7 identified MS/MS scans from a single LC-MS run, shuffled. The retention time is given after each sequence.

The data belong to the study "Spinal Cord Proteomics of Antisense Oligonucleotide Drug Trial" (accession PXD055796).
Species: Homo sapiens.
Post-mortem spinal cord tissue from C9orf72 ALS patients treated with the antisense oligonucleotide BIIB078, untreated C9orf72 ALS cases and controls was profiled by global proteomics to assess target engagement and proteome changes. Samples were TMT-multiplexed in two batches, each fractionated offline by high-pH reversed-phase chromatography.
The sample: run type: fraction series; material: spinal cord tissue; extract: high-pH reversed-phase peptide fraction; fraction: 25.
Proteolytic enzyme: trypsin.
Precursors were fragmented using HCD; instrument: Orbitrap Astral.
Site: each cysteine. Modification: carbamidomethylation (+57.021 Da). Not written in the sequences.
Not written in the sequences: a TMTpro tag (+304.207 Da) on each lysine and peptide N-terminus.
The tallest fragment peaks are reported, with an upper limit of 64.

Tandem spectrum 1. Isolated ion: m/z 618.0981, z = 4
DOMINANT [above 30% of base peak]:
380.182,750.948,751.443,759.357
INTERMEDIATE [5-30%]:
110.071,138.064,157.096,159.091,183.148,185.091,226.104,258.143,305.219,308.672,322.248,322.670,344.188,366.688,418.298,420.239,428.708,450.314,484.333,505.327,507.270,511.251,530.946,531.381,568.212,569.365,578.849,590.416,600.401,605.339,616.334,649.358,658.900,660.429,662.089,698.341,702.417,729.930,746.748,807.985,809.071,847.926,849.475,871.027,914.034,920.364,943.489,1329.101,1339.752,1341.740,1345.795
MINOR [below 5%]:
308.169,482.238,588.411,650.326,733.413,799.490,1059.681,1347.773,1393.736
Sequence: DSHDPLPSWAELLRPK [0.99]
Annotated peaks:
1059.681	y6
658.900	y8^2
702.417	y9^2
750.948	y10^2
420.239	b1
507.270	b2
322.670	b3^2
759.357	b4
380.182	b4^2
428.708	b5^2
616.334	a3
110.071	immonium H
159.091	immonium W
751.443	y10^2 13C
Recorded at 10.9 min

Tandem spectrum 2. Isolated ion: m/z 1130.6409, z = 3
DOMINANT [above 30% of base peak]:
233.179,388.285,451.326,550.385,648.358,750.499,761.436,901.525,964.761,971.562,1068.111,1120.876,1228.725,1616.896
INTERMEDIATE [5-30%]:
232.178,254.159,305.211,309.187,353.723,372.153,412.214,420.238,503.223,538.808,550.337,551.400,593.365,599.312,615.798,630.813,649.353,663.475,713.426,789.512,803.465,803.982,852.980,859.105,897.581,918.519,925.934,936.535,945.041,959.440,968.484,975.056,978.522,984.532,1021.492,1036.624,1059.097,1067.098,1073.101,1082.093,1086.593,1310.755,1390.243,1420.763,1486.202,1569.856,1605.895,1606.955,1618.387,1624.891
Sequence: DVEIPLDSKPVSSWPAYFSIVK [0.99]
Annotated peaks:
550.385	y2
750.499	y4
1228.725	y8
420.238	b1
761.436	b4
971.562	b6
1086.593	b7
803.465	b9^2
901.525	b11^2
945.041	b12^2
1420.763	b20^2
936.535	b12-NH3^2
305.211	cleaved tag
Recorded at 14.7 min

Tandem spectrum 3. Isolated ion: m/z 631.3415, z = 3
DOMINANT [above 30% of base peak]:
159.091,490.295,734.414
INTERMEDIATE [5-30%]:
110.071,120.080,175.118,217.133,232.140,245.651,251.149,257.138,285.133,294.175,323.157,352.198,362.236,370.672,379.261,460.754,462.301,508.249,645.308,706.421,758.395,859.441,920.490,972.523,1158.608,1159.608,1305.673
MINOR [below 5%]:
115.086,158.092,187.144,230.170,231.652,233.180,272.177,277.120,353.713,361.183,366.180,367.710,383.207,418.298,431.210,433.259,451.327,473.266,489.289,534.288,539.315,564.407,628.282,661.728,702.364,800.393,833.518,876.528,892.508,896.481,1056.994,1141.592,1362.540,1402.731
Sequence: GQPFWLTLHFEGR [0.99]
Annotated peaks:
175.118	y1
232.140	y2
361.183	y3
508.249	y4
645.308	y5
323.157	y5^2
758.395	y6
859.441	y7
972.523	y8
1158.608	y9
1305.673	y10
1402.731	y11
362.236	b1
490.295	b2
734.414	b4
920.490	b5
158.092	y1-NH3
628.282	y5-NH3
1141.592	y9-NH3
473.266	b2-NH3
462.301	a2
706.421	a4
251.149	internal-LH
257.138	internal-HF-CO
277.120	internal-FE
285.133	internal-HF
352.198	internal-TLH
431.210	internal-PFW
110.071	immonium H
120.080	immonium F
159.091	immonium W
1159.608	y9 13C
Recorded at 11.3 min

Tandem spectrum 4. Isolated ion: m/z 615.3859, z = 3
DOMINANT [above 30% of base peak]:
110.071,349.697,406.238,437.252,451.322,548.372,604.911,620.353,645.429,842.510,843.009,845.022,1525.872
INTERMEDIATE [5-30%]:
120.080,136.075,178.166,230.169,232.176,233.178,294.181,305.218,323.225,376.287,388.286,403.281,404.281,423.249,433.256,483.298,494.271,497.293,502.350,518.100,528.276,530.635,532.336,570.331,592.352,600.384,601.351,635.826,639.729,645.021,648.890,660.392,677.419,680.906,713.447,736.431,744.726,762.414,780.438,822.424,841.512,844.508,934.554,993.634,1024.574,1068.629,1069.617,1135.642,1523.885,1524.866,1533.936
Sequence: VSEMKLPK [0.99]
Annotated peaks:
451.322	y1
548.372	y2
677.419	y6^2
404.281	b1
620.353	b3
592.352	b5^2
648.890	b6^2
376.287	a1
Recorded at 5.8 min

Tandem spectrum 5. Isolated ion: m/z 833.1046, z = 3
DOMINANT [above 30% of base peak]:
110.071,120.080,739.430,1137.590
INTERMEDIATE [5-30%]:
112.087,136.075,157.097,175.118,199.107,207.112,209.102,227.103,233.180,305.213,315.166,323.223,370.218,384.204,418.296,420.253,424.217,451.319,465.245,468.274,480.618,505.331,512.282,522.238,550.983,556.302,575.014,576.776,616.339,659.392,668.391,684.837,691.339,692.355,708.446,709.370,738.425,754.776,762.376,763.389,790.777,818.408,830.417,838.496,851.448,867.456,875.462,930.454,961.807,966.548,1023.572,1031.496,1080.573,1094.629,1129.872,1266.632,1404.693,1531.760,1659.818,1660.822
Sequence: ISYAVQGAHEGGIFALCMLR [0.99]
Annotated peaks:
175.118	y1
692.355	y5
763.389	y6
512.282	y8^2
1080.573	y9
1137.590	y10
1266.632	y11
1531.760	y14
1659.818	y15
830.417	y15^2
418.296	b1
505.331	b2
668.391	b3
739.430	b4
838.496	b5
966.548	b6
1023.572	b7
1094.629	b8
616.339	b9^2
709.370	b11^2
1031.496	y19-H2O^2
209.102	internal-AH
110.071	immonium H
112.087	immonium R-NH3
120.080	immonium F
136.075	immonium Y
305.213	cleaved tag
1660.822	y15 13C
Recorded at 12.8 min

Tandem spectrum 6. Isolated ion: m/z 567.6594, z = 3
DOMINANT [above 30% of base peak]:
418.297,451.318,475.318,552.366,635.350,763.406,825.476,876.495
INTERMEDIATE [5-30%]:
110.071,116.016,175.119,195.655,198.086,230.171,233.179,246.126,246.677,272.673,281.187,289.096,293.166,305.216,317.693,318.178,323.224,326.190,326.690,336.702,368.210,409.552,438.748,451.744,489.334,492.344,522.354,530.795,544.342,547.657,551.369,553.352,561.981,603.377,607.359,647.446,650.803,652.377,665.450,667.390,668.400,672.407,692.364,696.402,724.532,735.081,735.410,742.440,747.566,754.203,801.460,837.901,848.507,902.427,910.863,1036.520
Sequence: LGCQICLTK [0.99]
Annotated peaks:
451.318	y1
552.366	y2
665.450	y3
825.476	y4
409.552	y7^3
418.297	b1
475.318	b2
635.350	b3
763.406	b4
876.495	b5
1036.520	b6
607.359	a3
735.410	a4
561.981	precursor-NH3^3
289.096	internal-CQ
305.216	cleaved tag
Recorded at 7.6 min

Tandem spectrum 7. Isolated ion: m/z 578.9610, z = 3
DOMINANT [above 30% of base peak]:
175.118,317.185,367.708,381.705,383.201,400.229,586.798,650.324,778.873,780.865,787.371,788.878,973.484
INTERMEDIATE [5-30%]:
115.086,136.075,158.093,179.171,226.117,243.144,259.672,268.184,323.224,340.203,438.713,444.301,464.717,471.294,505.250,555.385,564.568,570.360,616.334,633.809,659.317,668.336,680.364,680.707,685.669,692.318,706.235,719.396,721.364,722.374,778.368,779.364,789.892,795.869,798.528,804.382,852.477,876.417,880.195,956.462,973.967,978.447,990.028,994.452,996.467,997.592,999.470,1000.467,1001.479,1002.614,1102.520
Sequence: GRDEPPESYPQR [0.99]
Annotated peaks:
175.118	y1
400.229	y3
650.324	y5
779.364	y6
876.417	y7
438.713	y7^2
1102.520	y9
259.672	b2^2
317.185	b3^2
381.705	b4^2
586.798	b8^2
668.336	b9^2
158.093	y1-NH3
383.201	y3-NH3
616.334	b3-NH3
659.317	b9-H2O^2
136.075	immonium Y
Recorded at 1.6 min